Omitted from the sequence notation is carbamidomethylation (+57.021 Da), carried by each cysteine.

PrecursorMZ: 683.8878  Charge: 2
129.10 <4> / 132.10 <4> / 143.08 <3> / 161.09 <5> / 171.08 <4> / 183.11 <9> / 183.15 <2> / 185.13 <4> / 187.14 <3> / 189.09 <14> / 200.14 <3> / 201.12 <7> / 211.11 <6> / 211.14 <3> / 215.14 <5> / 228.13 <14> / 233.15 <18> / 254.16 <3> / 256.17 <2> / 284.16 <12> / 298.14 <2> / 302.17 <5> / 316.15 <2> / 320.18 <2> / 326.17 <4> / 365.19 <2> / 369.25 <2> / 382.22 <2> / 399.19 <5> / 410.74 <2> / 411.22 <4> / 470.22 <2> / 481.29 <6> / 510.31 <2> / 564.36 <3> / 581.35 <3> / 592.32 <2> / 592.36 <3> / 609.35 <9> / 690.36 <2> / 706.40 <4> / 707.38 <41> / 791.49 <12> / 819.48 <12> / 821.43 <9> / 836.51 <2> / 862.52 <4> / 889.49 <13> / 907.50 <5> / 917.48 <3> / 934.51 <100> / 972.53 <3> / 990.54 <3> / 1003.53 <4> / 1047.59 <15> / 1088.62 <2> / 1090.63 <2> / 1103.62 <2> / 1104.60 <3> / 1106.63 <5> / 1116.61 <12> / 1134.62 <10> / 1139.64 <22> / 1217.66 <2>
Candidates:
1) INPRQPIDISTL, very strong, 99%
Mods: none; Molecular formula: C60H103N17O19; Backbone bonds with an ion: 9 of 11; Protein match: Large ribosomal subunit protein uL15m (mrpl-15, Q9BPN6); Protein's organism: Caenorhabditis elegans; Order not fixed by the main ion series: I1-N2, P3-R4
Annotated peaks: 132.10 = y1, 233.15 = y2, 320.18 = y3, 1139.64 = y10, 228.13 = b2, 481.29 = b4, 609.35 = b5, 706.40 = b6, 819.48 = b7, 934.51 = b8, 1047.59 = b9, 1134.62 = b10, 215.14 = y2-H2O, 302.17 = y3-H2O, 211.11 = b2-NH3, 592.32 = b5-NH3, 917.48 = b8-NH3, 1116.61 = b10-H2O, 1217.66 = b11-H2O, 200.14 = a2, 581.35 = a5, 791.49 = a7, 1106.63 = a10, 161.09 = int. ST-CO, 171.08 = int. ST-H2O, 183.11 = int. IS-H2O, 183.15 = int. PI-CO, 189.09 = int. ST, 201.12 = int. IS, 211.14 = int. PI, 254.16 = int. PR, 298.14 = int. DIS-H2O, 316.15 = int. DIS, 326.17 = int. PID, 382.22 = int. PRQ, 592.36 = int. PRQPI, 707.38 = int. PRQPID

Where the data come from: Sampled organism(s): Caenorhabditis elegans. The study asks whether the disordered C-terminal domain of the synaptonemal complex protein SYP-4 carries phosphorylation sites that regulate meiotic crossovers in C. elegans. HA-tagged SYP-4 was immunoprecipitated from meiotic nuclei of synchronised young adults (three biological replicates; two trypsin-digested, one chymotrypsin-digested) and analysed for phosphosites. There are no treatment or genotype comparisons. Sample details: strain: syp-4::ha(ie29); gfp::cosa-1(meIs8); genotype: HA-tagged SYP-4, GFP-tagged COSA-1; material: meiotic nuclei from germline; time: young adult (48 hours after L1); medium: peptone-enriched nematode growth medium with E. coli OP50; treatment: bait: anti-HA antibody (SYP-4::HA); extract: anti-HA immunoprecipitation, in-gel digestion. Digestion was done with chymotrypsin.